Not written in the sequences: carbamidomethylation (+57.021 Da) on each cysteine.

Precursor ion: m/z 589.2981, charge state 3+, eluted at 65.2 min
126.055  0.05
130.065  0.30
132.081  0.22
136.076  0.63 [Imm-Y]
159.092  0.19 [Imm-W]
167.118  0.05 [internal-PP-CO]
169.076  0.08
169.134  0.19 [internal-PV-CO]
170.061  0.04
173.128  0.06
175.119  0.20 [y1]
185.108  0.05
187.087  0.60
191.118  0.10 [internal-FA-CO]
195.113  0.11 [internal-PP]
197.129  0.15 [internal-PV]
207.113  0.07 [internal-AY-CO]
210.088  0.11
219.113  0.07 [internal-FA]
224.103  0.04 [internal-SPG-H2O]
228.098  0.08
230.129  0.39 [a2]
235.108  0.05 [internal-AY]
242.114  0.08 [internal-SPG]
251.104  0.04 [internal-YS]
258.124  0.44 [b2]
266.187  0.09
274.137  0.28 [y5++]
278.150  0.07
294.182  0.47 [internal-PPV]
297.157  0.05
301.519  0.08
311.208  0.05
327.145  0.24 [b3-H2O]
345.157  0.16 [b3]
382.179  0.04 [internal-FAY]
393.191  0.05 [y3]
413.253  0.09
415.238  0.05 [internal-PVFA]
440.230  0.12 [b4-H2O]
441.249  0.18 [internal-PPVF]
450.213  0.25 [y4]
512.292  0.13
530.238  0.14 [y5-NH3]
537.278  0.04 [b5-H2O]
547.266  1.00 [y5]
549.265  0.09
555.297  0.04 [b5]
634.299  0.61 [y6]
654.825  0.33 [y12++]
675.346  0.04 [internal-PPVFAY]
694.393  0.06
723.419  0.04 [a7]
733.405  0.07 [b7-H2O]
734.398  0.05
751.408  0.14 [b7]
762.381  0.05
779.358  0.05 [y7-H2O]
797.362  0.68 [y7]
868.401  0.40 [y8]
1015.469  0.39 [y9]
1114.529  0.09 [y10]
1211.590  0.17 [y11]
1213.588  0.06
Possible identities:
#1 AWSLPPVFAYSPGAM[Oxidation]R [almost certain]
Modifications: oxidation on M15; Precursor error: +3.8 ppm; Order not fixed by the main ion series: A1-W2, A14-M15

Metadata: Source organism: Streptomyces peucetius subsp. caesius. Biomass lysed in SDS buffer, chloroform-methanol precipitation, RapiGest, DTT/iodoacetamide, trypsin digestion, StageTip C18 desalting; nanoLC (HSS T3 C18) on Q Exactive HF, positive DDA, MaxQuant LFQ. The enzyme used for digestion was trypsin. Instrument: Q Exactive HF, HCD.